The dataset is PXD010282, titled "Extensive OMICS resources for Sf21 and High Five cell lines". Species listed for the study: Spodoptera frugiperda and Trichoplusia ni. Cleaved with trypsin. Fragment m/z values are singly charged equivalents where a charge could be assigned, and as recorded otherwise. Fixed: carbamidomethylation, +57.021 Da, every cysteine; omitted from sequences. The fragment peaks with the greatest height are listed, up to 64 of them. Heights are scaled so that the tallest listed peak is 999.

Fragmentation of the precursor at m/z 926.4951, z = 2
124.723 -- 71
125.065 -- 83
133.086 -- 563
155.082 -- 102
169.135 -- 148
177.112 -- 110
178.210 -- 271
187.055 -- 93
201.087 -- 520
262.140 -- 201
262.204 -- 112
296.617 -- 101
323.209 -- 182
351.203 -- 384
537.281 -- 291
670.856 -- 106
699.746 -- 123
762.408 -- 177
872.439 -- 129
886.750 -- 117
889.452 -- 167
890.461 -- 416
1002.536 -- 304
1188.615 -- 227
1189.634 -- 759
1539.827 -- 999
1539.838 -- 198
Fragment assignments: 201.087 -> b2 | 262.140 -> y2 | 537.281 -> int PGPVW | 872.439 -> y8-NH3 | 889.452 -> y8 | 1002.536 -> y9 | 1188.615 -> y10
Call: EALPGPVWLQTLDAVDK
Assignment confidence: 0.90
PTMs: none
Molecular formula: C85H134N20O26
Intensity explained: 26%
Bonds covered: 5 of 16
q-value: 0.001
Taxon: Trichoplusia ni